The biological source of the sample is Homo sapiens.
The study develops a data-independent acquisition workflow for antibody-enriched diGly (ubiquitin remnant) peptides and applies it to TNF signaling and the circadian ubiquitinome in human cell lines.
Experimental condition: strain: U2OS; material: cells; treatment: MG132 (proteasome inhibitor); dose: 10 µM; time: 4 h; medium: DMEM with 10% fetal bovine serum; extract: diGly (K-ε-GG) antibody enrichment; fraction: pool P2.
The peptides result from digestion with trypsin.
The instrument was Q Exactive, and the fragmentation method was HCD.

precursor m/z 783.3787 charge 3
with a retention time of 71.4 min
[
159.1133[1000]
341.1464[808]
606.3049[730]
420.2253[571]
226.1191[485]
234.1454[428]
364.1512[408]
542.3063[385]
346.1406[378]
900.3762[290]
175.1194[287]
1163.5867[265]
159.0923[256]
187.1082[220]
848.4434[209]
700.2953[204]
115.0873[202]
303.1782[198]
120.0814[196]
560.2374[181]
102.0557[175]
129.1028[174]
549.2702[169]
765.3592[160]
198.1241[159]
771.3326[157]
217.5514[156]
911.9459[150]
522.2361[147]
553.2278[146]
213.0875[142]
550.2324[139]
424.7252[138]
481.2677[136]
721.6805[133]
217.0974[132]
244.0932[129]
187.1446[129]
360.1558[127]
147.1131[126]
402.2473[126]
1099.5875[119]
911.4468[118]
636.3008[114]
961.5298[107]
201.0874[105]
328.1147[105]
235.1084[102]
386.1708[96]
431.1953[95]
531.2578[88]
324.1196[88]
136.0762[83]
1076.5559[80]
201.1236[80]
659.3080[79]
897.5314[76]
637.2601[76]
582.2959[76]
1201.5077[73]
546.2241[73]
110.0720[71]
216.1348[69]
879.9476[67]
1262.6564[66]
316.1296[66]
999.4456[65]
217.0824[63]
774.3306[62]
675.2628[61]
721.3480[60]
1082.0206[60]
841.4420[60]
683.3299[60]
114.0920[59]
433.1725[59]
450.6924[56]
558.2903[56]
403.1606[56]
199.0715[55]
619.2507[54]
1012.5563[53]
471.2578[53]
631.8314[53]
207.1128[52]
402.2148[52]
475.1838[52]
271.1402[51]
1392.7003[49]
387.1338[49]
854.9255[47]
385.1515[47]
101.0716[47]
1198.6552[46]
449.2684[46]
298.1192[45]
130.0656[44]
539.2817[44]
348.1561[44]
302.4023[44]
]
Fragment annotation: imm Q 101.0716 | imm E 102.0557 | imm F 120.0814 | a2 159.1133 | y1 175.1194 | b2 187.1082 | y2 303.1782 | internal-DPD 328.1147 | internal-PQD 341.1464 | internal-FAE 348.1561 | internal-PDF 360.1558 | y3 402.2473 | y6++ 424.7252 | internal-PDFA 431.1953 | y7-CH4SO++ 449.2684 | internal-DLK(gg) 471.2578 | internal-DPDF 475.1838 | y7++ 481.2677 | y5-CH4SO 542.3063 | internal-PQDPD 553.2278 | internal-SDLK(gg) 558.2903 | internal-PDFAE 560.2374 | y9++ 582.2959 | y5 606.3049 | y10++ 631.8314 | internal-PDFAEV 659.3080 | internal-PQDPDF 700.2953 | y18+++ 721.3480 | y18+++ M+1 721.6805 | y6 848.4434 | y7-CH4SO 897.5314 | y15++ 911.4468 | y15++ M+1 911.9459 | y7 961.5298 | y8-CH4SO 1012.5563 | y8 1076.5559 | y9-CH4SO 1099.5875 | y9 1163.5867 | y10-CH4SO 1198.6552 | y10 1262.6564
Peptide: SVPQDPDFAEVSDLK(gg)GM(ox)VQR
Confidence: confident
Molecular formula: C99H158N28O36S | Bond coverage: 11 of 19 | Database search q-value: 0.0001 | Measured neutral mass: 2347.114 Da